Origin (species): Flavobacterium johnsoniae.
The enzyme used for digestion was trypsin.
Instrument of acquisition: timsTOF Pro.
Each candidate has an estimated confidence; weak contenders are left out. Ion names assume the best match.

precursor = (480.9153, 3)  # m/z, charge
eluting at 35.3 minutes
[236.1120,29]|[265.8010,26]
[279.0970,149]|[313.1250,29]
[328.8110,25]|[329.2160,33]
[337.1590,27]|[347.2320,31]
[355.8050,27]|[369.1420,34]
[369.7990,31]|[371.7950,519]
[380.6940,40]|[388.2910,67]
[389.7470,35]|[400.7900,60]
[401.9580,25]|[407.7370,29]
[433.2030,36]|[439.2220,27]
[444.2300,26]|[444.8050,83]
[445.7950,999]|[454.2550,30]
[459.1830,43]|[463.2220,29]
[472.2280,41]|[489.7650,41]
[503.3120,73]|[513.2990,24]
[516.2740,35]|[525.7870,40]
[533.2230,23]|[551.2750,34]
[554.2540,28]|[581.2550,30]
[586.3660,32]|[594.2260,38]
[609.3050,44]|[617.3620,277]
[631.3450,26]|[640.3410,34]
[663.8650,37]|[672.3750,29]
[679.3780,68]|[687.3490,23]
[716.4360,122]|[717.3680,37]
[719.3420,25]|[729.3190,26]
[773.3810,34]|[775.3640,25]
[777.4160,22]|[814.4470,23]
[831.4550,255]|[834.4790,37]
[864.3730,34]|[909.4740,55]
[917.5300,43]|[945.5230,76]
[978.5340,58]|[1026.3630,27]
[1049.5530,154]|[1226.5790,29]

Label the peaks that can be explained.
617.3620 -> y(5), 831.4550 -> y(7), 1049.5530 -> y(9), 279.0970 -> b(2), 716.4360 -> y(6), 503.3120 -> y(4), 388.2910 -> y(3), 978.5340 -> y(8), 489.7650 -> y(8)++, 516.2740 -> y(9)-H2O++, 463.2220 -> b(4)

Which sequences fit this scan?
YDLAFDVNDKIK, probability 99%

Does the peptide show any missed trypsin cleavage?
1, on the C-terminal side of K10.

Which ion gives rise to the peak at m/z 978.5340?
The ion y(8) gives the peak at m/z 978.5340; it corresponds to the last 8 residues (FDVNDKIK), charge 1+.

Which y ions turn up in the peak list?
y3, y4, y5, y6, y7, y8 and y9.

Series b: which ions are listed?
b2 and b4.